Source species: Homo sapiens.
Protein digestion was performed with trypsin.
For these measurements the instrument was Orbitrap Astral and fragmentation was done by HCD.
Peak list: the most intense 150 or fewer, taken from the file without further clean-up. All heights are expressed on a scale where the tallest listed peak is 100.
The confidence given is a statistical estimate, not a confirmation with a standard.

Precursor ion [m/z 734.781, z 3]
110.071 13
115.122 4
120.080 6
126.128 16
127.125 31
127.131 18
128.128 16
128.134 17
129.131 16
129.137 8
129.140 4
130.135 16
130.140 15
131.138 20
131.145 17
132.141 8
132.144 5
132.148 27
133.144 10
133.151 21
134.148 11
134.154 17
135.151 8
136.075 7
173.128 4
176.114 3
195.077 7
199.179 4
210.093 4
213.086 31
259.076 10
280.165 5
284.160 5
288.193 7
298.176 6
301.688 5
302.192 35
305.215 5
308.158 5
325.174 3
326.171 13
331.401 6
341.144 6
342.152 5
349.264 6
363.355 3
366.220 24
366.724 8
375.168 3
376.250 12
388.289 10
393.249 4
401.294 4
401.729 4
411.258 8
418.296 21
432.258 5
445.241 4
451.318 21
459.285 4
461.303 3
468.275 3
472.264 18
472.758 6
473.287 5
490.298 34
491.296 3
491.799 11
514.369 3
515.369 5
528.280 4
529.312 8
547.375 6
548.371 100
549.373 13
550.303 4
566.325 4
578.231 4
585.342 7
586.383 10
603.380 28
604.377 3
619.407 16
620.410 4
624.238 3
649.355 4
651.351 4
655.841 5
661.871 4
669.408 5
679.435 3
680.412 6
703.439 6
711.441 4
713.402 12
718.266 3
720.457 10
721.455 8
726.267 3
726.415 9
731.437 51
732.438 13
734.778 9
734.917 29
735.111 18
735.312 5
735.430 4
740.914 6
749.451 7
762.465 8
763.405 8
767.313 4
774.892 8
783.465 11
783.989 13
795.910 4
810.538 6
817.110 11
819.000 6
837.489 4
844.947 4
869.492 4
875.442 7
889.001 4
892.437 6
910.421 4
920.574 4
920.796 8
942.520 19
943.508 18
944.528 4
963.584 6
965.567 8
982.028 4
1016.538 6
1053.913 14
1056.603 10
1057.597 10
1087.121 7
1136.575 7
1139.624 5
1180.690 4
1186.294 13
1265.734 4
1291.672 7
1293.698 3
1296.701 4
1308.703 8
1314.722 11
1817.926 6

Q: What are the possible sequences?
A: (tmtpro)-AGGIQPDLLISLTAPK(tmtpro)
Match probability: 99%

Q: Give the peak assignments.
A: 451.318 is y1 +K(tmtpro), 548.371 is y2 +P, 619.407 is y3 +A, 720.457 is y4 +T, 920.574 is y6 +SL, 376.250 is b1 +(tmtpro)-A, 490.298 is b3 +GG, 603.380 is b4 +I, 731.437 is b5 +Q, 943.508 is b7 +PD, 1056.603 is b8 +L, 703.439 is y4-NH3, 1265.734 is b10-NH3, 734.778 is p^3+, 326.171 is internal PDL, 341.144 is internal QPD, 305.215 is intact tag, 126.128 is reporter, 127.125 is reporter, 127.131 is reporter, 128.128 is reporter, 128.134 is reporter, 129.131 is reporter, 129.137 is reporter, 129.140 is reporter, 130.135 is reporter, 130.140 is reporter, 131.138 is reporter, 131.145 is reporter, 132.141 is reporter, 132.144 is reporter, 132.148 is reporter, 133.144 is reporter, 133.151 is reporter, 134.148 is reporter, 134.154 is reporter, 135.151 is reporter, 549.373 is y2 isotope, 620.410 is y3 isotope, 721.455 is y4 isotope, 732.438 is b5 isotope, 735.111 is p^3+ isotope, 1057.597 is b8 isotope

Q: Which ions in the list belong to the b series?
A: b1, b3, b4, b5, b7 and b8.